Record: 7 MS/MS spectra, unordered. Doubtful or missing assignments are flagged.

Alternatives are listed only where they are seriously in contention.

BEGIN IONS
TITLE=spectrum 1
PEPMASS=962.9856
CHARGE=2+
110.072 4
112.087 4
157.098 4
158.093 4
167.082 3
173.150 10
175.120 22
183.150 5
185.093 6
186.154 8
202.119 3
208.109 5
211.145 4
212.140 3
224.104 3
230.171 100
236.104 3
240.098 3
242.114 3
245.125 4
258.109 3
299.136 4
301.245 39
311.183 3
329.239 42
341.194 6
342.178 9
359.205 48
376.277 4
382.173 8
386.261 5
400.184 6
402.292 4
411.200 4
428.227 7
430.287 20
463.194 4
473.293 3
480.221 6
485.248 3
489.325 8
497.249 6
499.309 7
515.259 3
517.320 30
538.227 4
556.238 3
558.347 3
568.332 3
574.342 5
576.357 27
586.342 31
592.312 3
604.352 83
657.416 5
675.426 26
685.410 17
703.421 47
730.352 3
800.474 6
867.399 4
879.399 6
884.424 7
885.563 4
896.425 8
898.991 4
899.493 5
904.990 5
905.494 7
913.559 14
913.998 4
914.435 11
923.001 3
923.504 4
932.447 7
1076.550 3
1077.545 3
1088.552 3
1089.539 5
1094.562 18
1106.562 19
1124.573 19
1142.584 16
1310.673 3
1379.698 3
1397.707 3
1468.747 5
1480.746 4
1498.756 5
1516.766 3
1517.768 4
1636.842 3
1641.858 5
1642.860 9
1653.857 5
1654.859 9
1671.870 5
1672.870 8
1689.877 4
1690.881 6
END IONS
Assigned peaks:
- 230.171: cleaved tag
- 604.352: b4
- 359.205: y3
- 703.421: b5
- 329.239: b1
- 301.245: a1
- 586.342: b4-H2O
- 517.320: b3
- 576.357: a4
- 675.426: a5
- 175.120: y1
- 430.287: b2
- 1124.573: y12-H3PO4
- 685.410: b5-H2O
- 913.559: b7
- 914.435: y10-H3PO4
- 342.178: y3-NH3
- 489.325: a3
- 428.227: y4-H3PO4
- 499.309: b3-H2O
- 185.093: internal PS
- 800.474: b6
- 400.184: internal PSGGT
- 341.194: y3-H2O
- 183.150: internal PL-CO
- 1498.756: y16-H3PO4
- 158.093: y1-NH3
- 211.145: internal PL
- 112.087: imm. R-NH3
- 913.998: precursor-H3PO4++
- 299.136: internal PSGG
- 157.098: internal PS-CO
- 402.292: a2
- 885.563: a7
- 245.125: y2-NH3
- 224.104: internal PSG-H2O
- 167.082: internal PS-H2O
- 515.259: y5-H3PO4
- 1310.673: y14-H3PO4
- 242.114: internal PSG
- 1397.707: y15-H3PO4
- 730.352: y8-H3PO4
What it could be:
1. [TMT6plex]-VTSSVPLPSGGTSS[Phospho]PSR (good)

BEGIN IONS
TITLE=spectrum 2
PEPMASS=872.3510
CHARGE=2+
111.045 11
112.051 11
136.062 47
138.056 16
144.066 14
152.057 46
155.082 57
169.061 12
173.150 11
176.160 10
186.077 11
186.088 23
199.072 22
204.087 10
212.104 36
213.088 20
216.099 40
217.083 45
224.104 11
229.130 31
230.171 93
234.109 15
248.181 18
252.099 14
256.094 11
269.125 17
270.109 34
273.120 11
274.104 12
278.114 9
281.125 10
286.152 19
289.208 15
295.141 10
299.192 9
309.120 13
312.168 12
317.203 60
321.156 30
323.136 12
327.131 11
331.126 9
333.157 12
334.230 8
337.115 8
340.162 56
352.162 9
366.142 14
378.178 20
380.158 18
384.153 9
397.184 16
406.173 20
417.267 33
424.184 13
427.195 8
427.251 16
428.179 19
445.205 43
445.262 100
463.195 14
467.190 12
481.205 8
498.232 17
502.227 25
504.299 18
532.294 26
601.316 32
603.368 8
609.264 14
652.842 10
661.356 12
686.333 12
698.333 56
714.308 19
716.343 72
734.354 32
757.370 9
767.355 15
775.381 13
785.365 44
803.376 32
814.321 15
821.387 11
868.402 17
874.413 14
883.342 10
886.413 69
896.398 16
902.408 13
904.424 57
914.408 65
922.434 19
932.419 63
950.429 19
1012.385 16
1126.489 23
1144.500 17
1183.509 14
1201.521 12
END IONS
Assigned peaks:
- 445.262: b2
- 230.171: cleaved tag
- 716.343: b5-H3PO4
- 932.419: b7-H3PO4
- 317.203: b1
- 340.162: internal PGGQ
- 217.083: y2-NH3
- 445.205: y5
- 216.099: y2-H2O
- 212.104: internal GPG
- 270.109: internal PDG
- 417.267: a2
- 803.376: b6-H3PO4
- 601.316: b4-H3PO4
- 532.294: b3
- 502.227: y6
- 428.179: y5-NH3
- 714.308: y8
- 504.299: a3
- 1144.500: b9-H3PO4
- 269.125: internal GPGG
- 1012.385: b7-H2O
- 427.251: b2-H2O
- 234.109: y2
- 289.208: a1
- 814.321: b5
- 424.184: internal PDGPG
- 1201.521: b10-H3PO4
- 274.104: y3-NH3
- 327.131: internal DGPG
- 273.120: y3-H2O
- 883.342: b6-H2O
- 331.126: y4-NH3
- 481.205: internal PDGPGG
- 427.195: y5-H2O
What it could be:
1. [TMT6plex]-SQSS[Phospho]DSEPDGPGGQS (tentative)
2. [TMT6plex]-SQSSDS[Phospho]EPDGPGGQS (speculative)

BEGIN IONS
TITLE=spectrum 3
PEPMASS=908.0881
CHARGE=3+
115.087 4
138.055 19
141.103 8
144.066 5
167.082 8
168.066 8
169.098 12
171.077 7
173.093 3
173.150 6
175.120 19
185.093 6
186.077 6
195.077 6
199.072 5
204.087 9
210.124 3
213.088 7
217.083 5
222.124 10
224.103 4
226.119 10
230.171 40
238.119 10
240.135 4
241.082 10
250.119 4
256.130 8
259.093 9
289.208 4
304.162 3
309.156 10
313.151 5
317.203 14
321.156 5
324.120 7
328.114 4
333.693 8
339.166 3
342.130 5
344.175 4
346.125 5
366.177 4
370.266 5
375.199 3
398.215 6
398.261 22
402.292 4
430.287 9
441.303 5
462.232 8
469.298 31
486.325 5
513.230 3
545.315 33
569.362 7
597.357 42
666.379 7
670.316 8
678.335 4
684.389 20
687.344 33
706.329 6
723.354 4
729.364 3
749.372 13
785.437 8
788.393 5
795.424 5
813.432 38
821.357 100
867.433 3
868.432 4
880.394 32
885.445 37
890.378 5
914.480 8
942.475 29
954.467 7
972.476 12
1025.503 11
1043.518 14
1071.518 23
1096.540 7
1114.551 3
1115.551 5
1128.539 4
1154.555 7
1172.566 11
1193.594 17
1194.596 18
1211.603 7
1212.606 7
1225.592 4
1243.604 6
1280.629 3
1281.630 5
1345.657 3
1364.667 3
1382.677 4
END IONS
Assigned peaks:
- 597.357: b4
- 230.171: cleaved tag
- 813.432: b6
- 885.445: y8
- 687.344: y6
- 469.298: b3
- 942.475: b7
- 1071.518: b8
- 398.261: b2
- 684.389: b5
- 175.120: y1
- 1194.596: y12-H2O isotope
- 1193.594: y12-H2O
- 1043.518: y10
- 972.476: y9
- 169.098: internal PA
- 1025.503: y10-H2O
- 1172.566: b9
- 226.119: internal PQ
- 241.082: internal EE-H2O
- 238.119: internal ASP-H2O
- 259.093: internal EE
- 670.316: y6-NH3
- 141.103: internal PA-CO
- 914.480: a7
- 256.130: internal ASP
- 785.437: a6
- 167.082: internal SP-H2O
- 462.232: y4
- 1212.606: y12 isotope
- 666.379: b5-H2O
- 954.467: y9-H2O
- 569.362: a4
- 1154.555: b9-H2O
- 1211.603: y12
- 1096.540: y11-H2O
- 185.093: internal SP
- 1243.604: b10
- 441.303: a3
- 313.151: internal PQS
- 788.393: y7
- 370.266: a2
- 1281.630: y13-H3PO4 isotope
- 795.424: b6-H2O
- 199.072: internal SE-H2O
- 217.083: internal SE
- 346.125: internal SEE
- 240.135: internal PAA
- 344.175: y6++
- 1225.592: b10-H2O
- 328.114: internal SEE-H2O
- 1280.629: y13-H3PO4
- 375.199: y3
- 173.093: internal TA
- 304.162: y2
- 867.433: y8-H2O
- 1114.551: y11
- 513.230: internal PQSAE
What it could be:
1. [TMT6plex]-PAAQSEEETATS[Phospho]PAASPTPQSAER (good)
2. [TMT6plex]-PAAQSEEETAT[Phospho]SPAASPTPQSAER (speculative)

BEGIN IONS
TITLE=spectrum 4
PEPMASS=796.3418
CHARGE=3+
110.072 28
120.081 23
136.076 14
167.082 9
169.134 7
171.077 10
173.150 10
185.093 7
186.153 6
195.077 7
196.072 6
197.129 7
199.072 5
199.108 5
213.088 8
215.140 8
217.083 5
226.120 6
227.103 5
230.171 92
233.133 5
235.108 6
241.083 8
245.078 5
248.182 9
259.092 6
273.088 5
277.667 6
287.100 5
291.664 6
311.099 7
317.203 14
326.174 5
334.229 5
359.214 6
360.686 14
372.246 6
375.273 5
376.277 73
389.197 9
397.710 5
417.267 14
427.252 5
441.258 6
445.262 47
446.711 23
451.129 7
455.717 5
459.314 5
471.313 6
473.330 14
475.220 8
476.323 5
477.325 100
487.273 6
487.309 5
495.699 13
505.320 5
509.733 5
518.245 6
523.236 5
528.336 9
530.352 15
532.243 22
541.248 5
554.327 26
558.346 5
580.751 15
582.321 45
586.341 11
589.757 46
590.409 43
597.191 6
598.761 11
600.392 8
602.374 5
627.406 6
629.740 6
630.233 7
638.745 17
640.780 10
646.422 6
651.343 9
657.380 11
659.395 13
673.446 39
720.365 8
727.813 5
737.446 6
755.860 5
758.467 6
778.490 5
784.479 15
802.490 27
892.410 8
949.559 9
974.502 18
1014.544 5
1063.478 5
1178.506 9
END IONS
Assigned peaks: -
What it could be: no peptide assigned

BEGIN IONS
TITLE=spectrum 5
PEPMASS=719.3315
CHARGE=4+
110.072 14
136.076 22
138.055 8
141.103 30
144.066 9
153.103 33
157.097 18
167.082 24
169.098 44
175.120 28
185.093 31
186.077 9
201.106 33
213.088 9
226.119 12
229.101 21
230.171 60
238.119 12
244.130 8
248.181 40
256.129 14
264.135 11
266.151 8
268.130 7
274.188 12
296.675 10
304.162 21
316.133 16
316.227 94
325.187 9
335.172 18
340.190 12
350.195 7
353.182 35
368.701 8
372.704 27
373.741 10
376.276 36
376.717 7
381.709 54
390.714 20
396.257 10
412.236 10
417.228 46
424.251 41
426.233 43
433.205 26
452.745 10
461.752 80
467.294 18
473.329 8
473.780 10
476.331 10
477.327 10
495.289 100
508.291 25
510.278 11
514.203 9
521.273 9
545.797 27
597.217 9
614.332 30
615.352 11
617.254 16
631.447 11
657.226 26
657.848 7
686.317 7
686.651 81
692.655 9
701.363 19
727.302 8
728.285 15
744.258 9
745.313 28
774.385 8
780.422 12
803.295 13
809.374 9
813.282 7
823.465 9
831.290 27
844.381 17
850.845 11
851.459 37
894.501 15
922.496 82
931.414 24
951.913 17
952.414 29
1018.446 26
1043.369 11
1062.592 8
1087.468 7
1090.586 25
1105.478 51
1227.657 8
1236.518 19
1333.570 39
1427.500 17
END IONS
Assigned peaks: -
What it could be: no peptide assigned

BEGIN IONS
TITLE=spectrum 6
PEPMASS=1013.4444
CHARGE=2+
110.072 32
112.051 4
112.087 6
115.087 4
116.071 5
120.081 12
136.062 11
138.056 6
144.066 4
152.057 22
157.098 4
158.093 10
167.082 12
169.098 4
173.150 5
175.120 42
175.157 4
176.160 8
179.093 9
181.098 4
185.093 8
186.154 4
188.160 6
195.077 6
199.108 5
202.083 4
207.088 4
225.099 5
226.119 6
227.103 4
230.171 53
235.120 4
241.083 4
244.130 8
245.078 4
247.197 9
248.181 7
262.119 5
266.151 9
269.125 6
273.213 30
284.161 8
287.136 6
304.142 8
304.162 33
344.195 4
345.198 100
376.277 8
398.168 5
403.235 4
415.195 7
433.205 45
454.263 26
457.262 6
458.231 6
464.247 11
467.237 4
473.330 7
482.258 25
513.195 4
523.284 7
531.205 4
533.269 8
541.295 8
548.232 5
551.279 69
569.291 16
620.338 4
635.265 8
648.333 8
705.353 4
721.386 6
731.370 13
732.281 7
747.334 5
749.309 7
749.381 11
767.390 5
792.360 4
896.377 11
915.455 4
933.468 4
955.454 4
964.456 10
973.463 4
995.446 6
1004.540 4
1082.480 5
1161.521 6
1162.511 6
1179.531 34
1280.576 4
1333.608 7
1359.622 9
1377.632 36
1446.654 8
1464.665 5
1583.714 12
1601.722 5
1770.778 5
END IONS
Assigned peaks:
- 345.198: b1
- 551.279: b3-H3PO4
- 230.171: cleaved tag
- 433.205: y3
- 175.120: y1
- 1377.632: y12
- 1179.531: y10
- 304.162: y2
- 110.072: imm. H
- 454.263: a2
- 482.258: b2
- 167.082: internal PS-H2O
- 1583.714: y14-H3PO4
- 120.081: imm. F
- 464.247: b2-H2O
- 896.377: y7
- 749.381: b5-H3PO4
- 158.093: y1-NH3
- 964.456: precursor-H3PO4++
- 266.151: internal PSV-H2O
- 1359.622: y12-H2O
- 1446.654: y13-H3PO4
- 635.265: y5
- 185.093: internal PS
- 284.161: internal PSV
- 648.333: b4-H3PO4
- 749.309: y6
- 732.281: y6-NH3
- 415.195: y3-H2O
- 287.136: y2-NH3
- 995.446: y8
- 1162.511: y10-NH3
- 112.087: imm. R-NH3
- 1161.521: y10-H2O
- 262.119: internal FN
- 199.108: internal PT
- 548.232: y4
- 1082.480: y9
- 1280.576: y11
- 467.237: b7-H3PO4++
- 245.078: internal DE
- 202.083: internal NS
- 792.360: y14-H3PO4++
- 181.098: internal PT-H2O
- 531.205: y4-NH3
- 157.098: internal PS-CO
- 933.468: b7-H3PO4
What it could be:
1. [TMT6plex]-DHS[Phospho]PTPSVFNSDEER (good)

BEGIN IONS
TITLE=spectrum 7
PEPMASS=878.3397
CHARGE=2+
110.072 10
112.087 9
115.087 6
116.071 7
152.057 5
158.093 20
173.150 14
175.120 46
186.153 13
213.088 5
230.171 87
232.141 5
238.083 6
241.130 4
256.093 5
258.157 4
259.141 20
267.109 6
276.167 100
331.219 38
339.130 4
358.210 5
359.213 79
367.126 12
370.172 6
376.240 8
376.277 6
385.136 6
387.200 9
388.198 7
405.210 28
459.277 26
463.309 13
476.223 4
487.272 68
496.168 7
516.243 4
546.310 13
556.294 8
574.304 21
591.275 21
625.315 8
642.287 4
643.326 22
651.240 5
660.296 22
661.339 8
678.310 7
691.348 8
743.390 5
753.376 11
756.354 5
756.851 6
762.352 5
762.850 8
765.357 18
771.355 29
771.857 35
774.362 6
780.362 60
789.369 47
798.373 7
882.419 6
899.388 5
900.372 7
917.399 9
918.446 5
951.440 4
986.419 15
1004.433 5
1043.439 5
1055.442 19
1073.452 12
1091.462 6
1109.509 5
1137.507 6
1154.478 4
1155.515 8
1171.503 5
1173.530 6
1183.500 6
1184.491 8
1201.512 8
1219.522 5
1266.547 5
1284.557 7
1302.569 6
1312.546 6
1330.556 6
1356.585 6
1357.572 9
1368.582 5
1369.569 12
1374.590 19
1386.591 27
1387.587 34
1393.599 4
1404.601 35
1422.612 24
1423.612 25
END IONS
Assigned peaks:
- 276.167: y2
- 230.171: cleaved tag
- 359.213: b1
- 487.272: b2
- 175.120: y1
- 331.219: a1
- 405.210: y3
- 459.277: a2
- 643.326: b4-H3PO4
- 660.296: y6-H3PO4
- 591.275: y5
- 574.304: b3
- 158.093: y1-NH3
- 259.141: y2-NH3
- 546.310: a3
- 917.399: y8-H3PO4
- 112.087: imm. R-NH3
- 387.200: y3-H2O
- 556.294: b3-H2O
- 258.157: y2-H2O
- 516.243: y4-H2O
What it could be:
1. [TMT6plex]-EQSS[Phospho]QES[Phospho]GEETR (fair)
2. [TMT6plex]-EQS[Phospho]SQES[Phospho]GEETR (speculative)

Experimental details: The sample was taken from Mus musculus. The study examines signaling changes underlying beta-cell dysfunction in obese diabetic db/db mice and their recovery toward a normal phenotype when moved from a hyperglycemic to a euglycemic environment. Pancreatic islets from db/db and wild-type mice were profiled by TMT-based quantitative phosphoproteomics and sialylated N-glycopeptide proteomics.